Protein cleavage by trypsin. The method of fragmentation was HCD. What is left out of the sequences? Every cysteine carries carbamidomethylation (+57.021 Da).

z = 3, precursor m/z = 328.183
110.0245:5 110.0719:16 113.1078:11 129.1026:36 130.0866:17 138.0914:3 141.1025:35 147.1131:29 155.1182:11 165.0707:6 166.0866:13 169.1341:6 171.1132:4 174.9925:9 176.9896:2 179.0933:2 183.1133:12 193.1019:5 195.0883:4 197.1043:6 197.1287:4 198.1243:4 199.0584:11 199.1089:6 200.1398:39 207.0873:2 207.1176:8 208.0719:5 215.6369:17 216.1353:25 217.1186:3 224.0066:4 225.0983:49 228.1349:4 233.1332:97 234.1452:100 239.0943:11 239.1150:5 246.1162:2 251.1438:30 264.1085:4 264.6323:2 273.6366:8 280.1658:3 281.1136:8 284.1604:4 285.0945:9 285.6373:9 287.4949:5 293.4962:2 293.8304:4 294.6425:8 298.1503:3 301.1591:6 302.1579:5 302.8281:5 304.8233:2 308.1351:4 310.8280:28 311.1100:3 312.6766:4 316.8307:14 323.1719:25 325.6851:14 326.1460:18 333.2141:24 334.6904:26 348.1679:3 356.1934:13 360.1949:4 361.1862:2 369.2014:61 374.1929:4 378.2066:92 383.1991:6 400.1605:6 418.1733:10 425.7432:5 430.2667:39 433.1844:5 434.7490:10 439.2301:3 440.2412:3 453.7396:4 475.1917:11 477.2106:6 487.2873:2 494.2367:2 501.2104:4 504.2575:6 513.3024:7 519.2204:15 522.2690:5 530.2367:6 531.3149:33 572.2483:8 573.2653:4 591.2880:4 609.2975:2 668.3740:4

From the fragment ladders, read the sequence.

Precursor m/z 328.183, charge 3+, neutral mass 981.527 Da.

y-ion series, C-terminus onward, starting at 19.018 (water plus a proton):
y1 147.1131: +128.0953 = K
y2 234.1452: +87.0321 = S
y3 333.2141: +99.0689 = V
y4 430.2667: +97.0526 = P
y5 531.3149: +101.0482 = T
y6 668.3740: +137.0591 = H
What is left from the last y ion to MH+: 314.16 = perhaps K + W (order unknown)

Reading, N- to C-terminus: (314.16 Da)HTPVSK (unresolved stretches are given as masses).

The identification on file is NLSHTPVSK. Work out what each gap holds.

The gap of 314.16 is NLS, calculated 314.159.
The peptide's calculated mass is 981.524 Da.

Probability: 99%
Marked peaks: y1+ at 147.1131, y2+ at 234.1452, y3+ at 333.2141, y4+ at 430.2667, y4++ at 215.6369, y5+ at 531.3149, y6+ at 668.3740, y6++ at 334.6904, y7++ at 378.2066, y8++ at 434.7490, b2+ at 228.1349, y1-H2O+ at 129.1026, y1-NH3+ at 130.0866, y2-H2O+ at 216.1353, y2-NH3+ at 217.1186, y5-H2O+ at 513.3024, y6-H2O++ at 325.6851, y7-H2O++ at 369.2014, y8-H2O++ at 425.7432, a2+ at 200.1398, internal PV-CO at 169.1341, internal TP-CO at 171.1132, internal SH-CO at 197.1043, internal PV at 197.1287, internal TP at 199.1089, internal SH-H2O at 207.0873, internal SH at 225.0983, internal HT at 239.1150, internal PVS at 284.1604, internal SHT-H2O at 308.1351, internal SHT at 326.1460, internal LSHT at 439.2301, imm H at 110.0719